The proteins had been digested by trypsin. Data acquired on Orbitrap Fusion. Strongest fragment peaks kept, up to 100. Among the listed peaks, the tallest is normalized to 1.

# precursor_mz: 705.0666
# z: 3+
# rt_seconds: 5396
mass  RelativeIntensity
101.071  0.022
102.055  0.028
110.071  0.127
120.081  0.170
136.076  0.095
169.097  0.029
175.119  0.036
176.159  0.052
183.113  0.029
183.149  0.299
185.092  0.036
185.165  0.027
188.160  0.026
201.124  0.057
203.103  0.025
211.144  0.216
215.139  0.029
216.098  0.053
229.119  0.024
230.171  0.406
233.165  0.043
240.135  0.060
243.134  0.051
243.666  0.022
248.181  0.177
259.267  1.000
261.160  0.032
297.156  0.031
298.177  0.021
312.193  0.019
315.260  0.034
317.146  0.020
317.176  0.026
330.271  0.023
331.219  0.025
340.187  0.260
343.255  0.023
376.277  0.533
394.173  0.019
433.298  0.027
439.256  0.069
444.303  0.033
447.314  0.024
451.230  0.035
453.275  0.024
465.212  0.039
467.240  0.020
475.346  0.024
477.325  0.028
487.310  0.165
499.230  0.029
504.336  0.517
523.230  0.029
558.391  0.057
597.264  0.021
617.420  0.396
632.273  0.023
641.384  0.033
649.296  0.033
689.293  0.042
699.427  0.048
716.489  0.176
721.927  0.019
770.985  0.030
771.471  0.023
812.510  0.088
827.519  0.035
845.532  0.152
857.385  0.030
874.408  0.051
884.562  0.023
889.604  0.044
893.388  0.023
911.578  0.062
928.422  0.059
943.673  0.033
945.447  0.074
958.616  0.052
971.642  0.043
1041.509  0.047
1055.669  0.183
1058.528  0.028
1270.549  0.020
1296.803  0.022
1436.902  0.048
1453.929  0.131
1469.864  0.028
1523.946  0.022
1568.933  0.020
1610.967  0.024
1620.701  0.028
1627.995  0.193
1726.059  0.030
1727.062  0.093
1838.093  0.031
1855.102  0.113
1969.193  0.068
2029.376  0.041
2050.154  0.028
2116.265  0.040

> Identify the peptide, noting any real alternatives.
TTNFNAGPAALPLEVLQK[TMT6plex] (prob. 0.99)

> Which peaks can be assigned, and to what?
immonium Q (101.071); immonium E (102.055); immonium F (120.081); b2-H2O (185.092); b2 (203.103); intact tag (230.171); internal PAA (240.135); internal AGPA (297.156); b3 (317.146); internal PLE (340.187); y1 (376.277); internal PLEV (439.256); internal LPLE (453.275); y2-NH3 (487.310); y2 (504.336); y3 (617.420); b6-NH3 (632.273); b6 (649.296); b7-NH3 (689.293); y4 (716.489); y5-H2O (827.519); y5 (845.532); b9-NH3 (857.385); b9 (874.408); b10-NH3 (928.422); b10 (945.447); y6 (958.616); b11-NH3 (1041.509); y7 (1055.669); b11 (1058.528)

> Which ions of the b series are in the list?
b2, b3, b6, b9, b10 and b11.